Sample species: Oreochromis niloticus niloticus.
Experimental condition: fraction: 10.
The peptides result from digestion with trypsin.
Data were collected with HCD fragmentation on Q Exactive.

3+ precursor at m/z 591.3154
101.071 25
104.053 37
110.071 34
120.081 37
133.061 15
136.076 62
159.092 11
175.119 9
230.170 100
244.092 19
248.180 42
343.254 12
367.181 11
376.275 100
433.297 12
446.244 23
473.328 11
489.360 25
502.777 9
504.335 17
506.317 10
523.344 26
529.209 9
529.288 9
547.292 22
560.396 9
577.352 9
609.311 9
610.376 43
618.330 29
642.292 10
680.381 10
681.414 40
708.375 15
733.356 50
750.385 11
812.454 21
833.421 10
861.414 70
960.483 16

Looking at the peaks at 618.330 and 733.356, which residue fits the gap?
That is a gap of 115.026, so it matches aspartate (D) (residue mass 115.027).

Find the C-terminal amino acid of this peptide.
Lysine [K].

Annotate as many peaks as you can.
y1 = 376.275, y2 = 523.344, y3 = 610.376, y4 = 681.414, y5 = 812.454, b2 = 446.244, b3 = 547.292, b4 = 618.330, b5 = 733.356, b6 = 861.414, b7 = 960.483, y2-NH3 = 506.317, a6 = 833.421, internal DQ = 244.092, Q immonium = 101.071, M immonium = 104.053, F immonium = 120.081, tag ion = 230.170

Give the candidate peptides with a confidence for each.
[TMT6plex]-TDTADQVMASFK[TMT6plex] - secure

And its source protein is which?
Actinin, alpha 1 (ACTN1, I3KU65), residues 804 to 815.

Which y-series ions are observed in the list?
y1, y2, y3, y4 and y5.

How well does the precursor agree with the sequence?
The mass error is +0.9 ppm, as the calculated m/z is 591.3149.